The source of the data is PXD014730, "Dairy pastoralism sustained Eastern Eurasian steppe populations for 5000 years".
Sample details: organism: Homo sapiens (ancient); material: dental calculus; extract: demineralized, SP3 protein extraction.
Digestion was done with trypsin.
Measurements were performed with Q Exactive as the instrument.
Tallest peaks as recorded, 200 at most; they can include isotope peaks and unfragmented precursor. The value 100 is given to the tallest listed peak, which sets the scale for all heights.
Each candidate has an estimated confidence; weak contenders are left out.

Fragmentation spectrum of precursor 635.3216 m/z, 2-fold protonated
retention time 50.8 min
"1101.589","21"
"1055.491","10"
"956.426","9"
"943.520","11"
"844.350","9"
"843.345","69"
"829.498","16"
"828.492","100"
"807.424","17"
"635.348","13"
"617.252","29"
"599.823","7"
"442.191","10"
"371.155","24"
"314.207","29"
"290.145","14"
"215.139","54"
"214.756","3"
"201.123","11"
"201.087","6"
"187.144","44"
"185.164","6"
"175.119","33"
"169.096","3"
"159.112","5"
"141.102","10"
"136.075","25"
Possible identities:
1. TIVLPEPDDDR - confident
Theoretical neutral mass: 1268.6248 Da
Error: +3.0 ppm
Order not shown by the fragments: T1-I2, P5-E6, P7-D9
Ions assigned: 175.12 y1, 290.15 y2, 617.25 y5, 843.35 y7, 956.43 y8, 1055.49 y9, 215.14 b2, 314.21 b3, 187.14 a2, 844.35 y7+i